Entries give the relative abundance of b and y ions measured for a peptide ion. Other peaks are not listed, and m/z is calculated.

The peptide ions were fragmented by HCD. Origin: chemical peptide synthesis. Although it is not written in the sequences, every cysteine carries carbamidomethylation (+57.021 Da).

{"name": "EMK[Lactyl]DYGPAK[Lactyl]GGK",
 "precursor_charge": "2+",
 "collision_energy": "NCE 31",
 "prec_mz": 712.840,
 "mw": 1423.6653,
 "mz_array": [147.113,204.134,261.090,261.156,447.189,461.206,461.272,532.309,576.233,582.798,629.362,686.383,849.446,964.473,1164.589],
 "intensity_array": [220,86,69,571,101,175,242,58,38,76,345,999,812,885,262],
 "ion": ["y1","y2","b2","y3","b7^2","b3","y4","y5","b4","y10^2","y6","y7","y8","y9","y10"]}

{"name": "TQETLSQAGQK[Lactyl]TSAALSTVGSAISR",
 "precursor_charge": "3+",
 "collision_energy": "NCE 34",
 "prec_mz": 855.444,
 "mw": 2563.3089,
 "mz_array": [175.119,230.114,262.151,359.156,375.235,446.272,460.204,533.304,573.288,590.326,622.810,660.320,673.333,689.394,716.849,752.368,787.886,788.378,790.442,844.429,859.416,877.474,916.437,990.558,1044.496,1061.595,1132.632,1219.664,1244.612,1320.712,1345.659,1520.828,1574.766],
 "intensity_array": [125,360,130,195,91,89,153,219,139,925,130,66,84,377,16,131,20,101,465,20,112,999,35,505,82,367,176,260,57,207,24,40,24],
 "ion": ["y1","b2","y2","b3","y3","y4","b4","y5","b5","y6","b11^2","b6","b12^2","y7","b13^2","b14^2","b15^2","b7","y8","b16^2","b8","y9","b9","y10","b10","y11","y12","y13","b11","y14","b12","y15","b15"]}

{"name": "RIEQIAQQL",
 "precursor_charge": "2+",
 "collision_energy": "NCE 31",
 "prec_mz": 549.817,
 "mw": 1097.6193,
 "mz_array": [132.102,260.160,264.150,270.192,320.692,356.211,388.219,399.235,420.240,459.256,484.270,527.294,572.340,640.378,700.399,711.415,839.473,967.532],
 "intensity_array": [159,318,74,57,265,328,15,272,9,16,143,538,16,913,11,999,944,165],
 "ion": ["y1","y2","b4^2","b2","b5^2","b6^2","y3","b3","b7^2","y4","b8^2","b4","y5","b5","y6","b6","b7","b8"]}

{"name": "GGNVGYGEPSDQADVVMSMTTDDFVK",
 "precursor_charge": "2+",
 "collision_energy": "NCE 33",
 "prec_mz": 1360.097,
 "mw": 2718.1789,
 "mz_array": [115.050,147.113,229.093,246.181,328.162,385.183,393.250,508.277,548.246,605.268,623.304,724.351,734.310,825.399,956.439,993.445,1043.471,1161.481,1174.512,1273.580,1372.649,1487.676,1558.713,1686.771,1888.830,1985.883],
 "intensity_array": [96,135,634,138,231,167,265,352,105,61,240,306,208,492,310,132,837,48,999,713,310,238,249,108,41,332],
 "ion": ["b2","y1","b3","y2","b4","b5","y3","y4","b6","b7","y5","y6","b8","y7","y8","y18^2","y9","b12","y10","y11","y12","y13","y14","y15","y17","y18"]}